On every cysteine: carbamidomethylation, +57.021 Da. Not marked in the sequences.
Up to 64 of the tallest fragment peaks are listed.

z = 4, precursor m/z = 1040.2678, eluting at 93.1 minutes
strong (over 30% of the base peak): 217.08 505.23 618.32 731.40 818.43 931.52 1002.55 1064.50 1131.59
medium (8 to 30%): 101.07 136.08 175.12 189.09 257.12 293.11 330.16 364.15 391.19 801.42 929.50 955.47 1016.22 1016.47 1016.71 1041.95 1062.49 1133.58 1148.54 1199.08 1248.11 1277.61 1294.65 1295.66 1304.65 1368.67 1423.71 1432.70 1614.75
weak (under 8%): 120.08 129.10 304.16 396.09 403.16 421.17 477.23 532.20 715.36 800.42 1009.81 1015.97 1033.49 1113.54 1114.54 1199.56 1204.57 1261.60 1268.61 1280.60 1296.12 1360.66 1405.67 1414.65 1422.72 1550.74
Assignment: SEIFGTCGEEQKTVLQEKTESLIQQYEAISLLNSER
Match confidence: strong, 90%
PTMs: only the fixed ones; Calculated monoisotopic mass: 4157.0474 Da; Error: -1.3 ppm; Bond coverage: 16 of 35; Source protein: Microtubule-actin cross-linking factor 1, isoforms 6/7 (MACF1, O94854); Protein's organism: Homo sapiens; Order taken from the database: S1-E2, G5-I23
Explained peaks: 818.43 -> y7, 618.32 -> y5, 505.23 -> y4, 931.52 -> y8, 1002.55 -> y9, 1131.59 -> y10, 731.40 -> y6, 217.08 -> b2, 330.16 -> b3, 136.08 -> immonium Y, 1295.66 -> y11 M+1, 1304.65 -> b23^2, 1294.65 -> y11, 1368.67 -> b24^2, 391.19 -> y3, 1432.70 -> b25^2, 257.12 -> int. QQ, 293.11 -> int. YE, 364.15 -> int. YEA, 101.07 -> immonium Q, 955.47 -> b25^3, 175.12 -> y1, 1423.71 -> y12 M+1, 189.09 -> a2, 1422.72 -> y12, 403.16 -> int. QYE-H2O, 421.17 -> int. QYE, 120.08 -> immonium F, 1009.81 -> b26^3, 1296.12 -> b23-NH3^2, 800.42 -> y7-H2O, 304.16 -> y2, 477.23 -> b4

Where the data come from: Sample origin: Homo sapiens. Experimental condition: extract: whole proteome; method: triplex SILAC (light/medium/heavy), basic reversed-phase fractionation, Q Exactive; silac mix: light lenalidomide 1 uM, medium lenalidomide 10 uM, heavy DMSO; fraction: 19. Enzyme used for proteolysis: trypsin. Fragmentation technique: HCD.